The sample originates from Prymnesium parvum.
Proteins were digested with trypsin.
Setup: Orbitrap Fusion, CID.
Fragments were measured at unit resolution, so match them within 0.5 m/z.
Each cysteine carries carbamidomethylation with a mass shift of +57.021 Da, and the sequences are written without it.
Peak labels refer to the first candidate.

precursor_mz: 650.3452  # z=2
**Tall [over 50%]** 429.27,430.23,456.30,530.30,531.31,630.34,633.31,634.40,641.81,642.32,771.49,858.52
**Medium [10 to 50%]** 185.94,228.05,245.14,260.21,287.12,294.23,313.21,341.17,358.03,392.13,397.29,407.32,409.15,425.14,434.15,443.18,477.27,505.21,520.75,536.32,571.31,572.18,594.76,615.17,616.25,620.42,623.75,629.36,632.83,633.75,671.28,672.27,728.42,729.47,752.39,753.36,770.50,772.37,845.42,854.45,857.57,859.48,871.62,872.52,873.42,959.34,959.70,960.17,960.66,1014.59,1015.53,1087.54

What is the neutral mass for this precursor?
1298.676 Da. Working: subtract the proton mass 1.00728 from the m/z, then multiply by 2.

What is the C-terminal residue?
Lysine (K)

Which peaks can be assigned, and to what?
y4: 429.27
y5 +T: 530.30
y6 +V: 629.36
y7 +V: 728.42
y8 +E: 857.57
y12^2+: 571.31
y13^2+ +S: 615.17
b4: 287.12
b6 +GV: 443.18
b7 +E: 572.18
b8 +V: 671.28
b9 +V: 770.50
b10 +T: 871.62
b6-H2O: 425.14
b9-H2O: 752.39
parent-H2O^2+: 641.81

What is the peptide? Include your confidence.
ASGAGVEVVTPQGK
How sure: almost certain, 99%

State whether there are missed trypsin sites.
None were missed.

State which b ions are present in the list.
b4, b6, b7, b8, b9 and b10.